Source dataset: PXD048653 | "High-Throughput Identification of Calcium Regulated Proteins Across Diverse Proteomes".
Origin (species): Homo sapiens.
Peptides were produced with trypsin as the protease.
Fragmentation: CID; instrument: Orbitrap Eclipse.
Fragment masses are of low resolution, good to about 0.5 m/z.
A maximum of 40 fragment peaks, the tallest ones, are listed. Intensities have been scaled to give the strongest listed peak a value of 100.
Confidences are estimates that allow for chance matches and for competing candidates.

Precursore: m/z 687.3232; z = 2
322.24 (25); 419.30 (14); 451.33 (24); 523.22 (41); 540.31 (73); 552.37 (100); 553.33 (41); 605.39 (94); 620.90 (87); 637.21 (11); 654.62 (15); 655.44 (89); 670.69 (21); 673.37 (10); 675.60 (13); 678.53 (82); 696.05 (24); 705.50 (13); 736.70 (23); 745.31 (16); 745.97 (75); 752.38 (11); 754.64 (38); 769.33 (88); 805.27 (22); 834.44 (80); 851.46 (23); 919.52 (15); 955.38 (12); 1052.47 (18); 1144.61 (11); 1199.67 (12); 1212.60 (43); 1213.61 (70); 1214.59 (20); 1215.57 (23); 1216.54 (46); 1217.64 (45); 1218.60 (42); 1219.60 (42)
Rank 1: [+304.2071]-NADNDW[+31.9898]FR
Certainty: 0.90
Chemical formula: C53[13C]7H85N15[15N]2O20
Precursor mass error: -1.0 ppm
Intensity explained: 38%
Cleavages seen: 6 of 7
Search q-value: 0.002
From protein: Ubiquitin-fold modifier-conjugating enzyme 1 (UFC1, Q9Y3C8)
Residues: 48-55
Labelled peaks: 322.24 y2, 540.31 y3, 655.44 y4, 769.33 y5, 955.38 y7, 419.30 b1, 605.39 b3, 834.44 b5, 1052.47 b6, 1199.67 b7, 752.38 y5-NH3, 678.53 prec-H2O++